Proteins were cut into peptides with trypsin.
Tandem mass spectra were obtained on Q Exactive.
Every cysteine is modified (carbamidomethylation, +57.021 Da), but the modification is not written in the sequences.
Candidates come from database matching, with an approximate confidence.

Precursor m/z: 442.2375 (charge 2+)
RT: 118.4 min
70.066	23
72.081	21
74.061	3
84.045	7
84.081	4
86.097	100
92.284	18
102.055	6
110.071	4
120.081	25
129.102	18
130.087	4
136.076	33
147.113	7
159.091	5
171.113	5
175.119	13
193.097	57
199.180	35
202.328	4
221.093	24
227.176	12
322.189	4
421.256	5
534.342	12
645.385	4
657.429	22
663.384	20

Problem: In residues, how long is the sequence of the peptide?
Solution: Residues: 7.

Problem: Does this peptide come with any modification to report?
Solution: None.

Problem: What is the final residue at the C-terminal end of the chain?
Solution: Arginine [R].

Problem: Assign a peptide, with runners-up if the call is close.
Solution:
1) GYELVFR - secure

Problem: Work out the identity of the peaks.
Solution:
72.081: imm V
84.045: imm E-H2O
86.097: imm L/I
102.055: imm E
120.081: imm F
136.076: imm Y
175.119: y_1
193.097: a_2
221.093: b_2
322.189: y_2
421.256: y_3
534.342: y_4
663.384: y_5